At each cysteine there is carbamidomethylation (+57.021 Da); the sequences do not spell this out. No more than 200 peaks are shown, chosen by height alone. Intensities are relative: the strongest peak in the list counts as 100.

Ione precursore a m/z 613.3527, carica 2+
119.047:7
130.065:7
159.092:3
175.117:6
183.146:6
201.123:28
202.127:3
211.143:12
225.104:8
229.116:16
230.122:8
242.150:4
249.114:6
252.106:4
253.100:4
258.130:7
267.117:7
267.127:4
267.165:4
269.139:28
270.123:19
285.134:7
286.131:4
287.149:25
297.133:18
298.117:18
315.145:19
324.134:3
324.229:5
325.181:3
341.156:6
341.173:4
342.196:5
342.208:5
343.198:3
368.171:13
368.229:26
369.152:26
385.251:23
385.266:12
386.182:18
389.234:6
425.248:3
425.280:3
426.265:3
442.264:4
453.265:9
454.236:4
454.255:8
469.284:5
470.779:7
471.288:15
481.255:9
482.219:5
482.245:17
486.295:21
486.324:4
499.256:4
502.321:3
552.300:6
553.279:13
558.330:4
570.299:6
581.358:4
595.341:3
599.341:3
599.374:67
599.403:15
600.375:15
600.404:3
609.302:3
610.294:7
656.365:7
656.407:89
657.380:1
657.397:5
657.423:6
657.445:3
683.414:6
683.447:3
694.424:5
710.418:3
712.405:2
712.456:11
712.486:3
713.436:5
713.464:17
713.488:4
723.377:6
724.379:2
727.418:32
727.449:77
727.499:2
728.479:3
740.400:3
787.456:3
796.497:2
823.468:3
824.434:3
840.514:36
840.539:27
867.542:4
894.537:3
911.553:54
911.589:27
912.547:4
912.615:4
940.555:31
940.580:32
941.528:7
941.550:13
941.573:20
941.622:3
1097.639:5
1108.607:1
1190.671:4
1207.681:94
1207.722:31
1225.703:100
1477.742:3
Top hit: QWALAGLTPLR
Conf.: secure, 99%
Modified residues: none
Formula: C57H92N16O14
Precursor mass error: -5.7 ppm
Share of listed intensity explained: 51%
Order not shown by the fragments: P9-L10
Fragment matches: [(175.117, "y1 +R"), (385.251, "y3 +PL"), (486.295, "y4 +T"), (599.374, "y5 +L"), (656.407, "y6 +G"), (727.449, "y7 +A"), (840.539, "y8 +L"), (911.553, "y9 +A"), (1097.639, "y10 +W"), (315.145, "b2 +QW"), (386.182, "b3 +A"), (499.256, "b4 +L"), (570.299, "b5 +A"), (740.400, "b7 +GL"), (368.229, "y3-NH3"), (469.284, "y4-NH3"), (581.358, "y5-H2O"), (710.418, "y7-NH3"), (894.537, "y9-NH3"), (297.133, "b2-H2O"), (298.117, "b2-NH3"), (368.171, "b3-H2O"), (369.152, "b3-NH3"), (481.255, "b4-H2O"), (482.245, "b4-NH3"), (552.300, "b5-H2O"), (553.279, "b5-NH3"), (609.302, "b6-H2O"), (610.294, "b6-NH3"), (723.377, "b7-NH3"), (823.468, "b8-H2O"), (824.434, "b8-NH3"), (287.149, "a2"), (712.405, "a7"), (1225.703, "p"), (183.146, "internal PL-CO"), (211.143, "internal PL"), (242.150, "internal LAG"), (343.198, "internal AGLT"), (159.092, "immonium W"), (600.375, "y5 isotope"), (724.379, "b7-NH3 isotope"), (912.547, "y9 isotope")]

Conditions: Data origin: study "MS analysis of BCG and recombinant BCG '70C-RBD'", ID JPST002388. The study checks expression of a recombinant fusion protein (MPB70 C-terminal region with the SARS-CoV-2 spike receptor-binding domain) in Mycobacterium bovis BCG. Culture filtrate and cell lysate of parental BCG and recombinant BCG 70C-RBD were separated by SDS-PAGE, and bands near 40 and 60 kDa were analysed by LC-MS/MS. Experimental condition: organism: Mycobacterium bovis BCG; medium: Sauton medium; extract: SDS-PAGE gel band, in-gel trypsin digest. Peptides were generated by digestion with trypsin. Instrument of acquisition: TripleTOF 5600.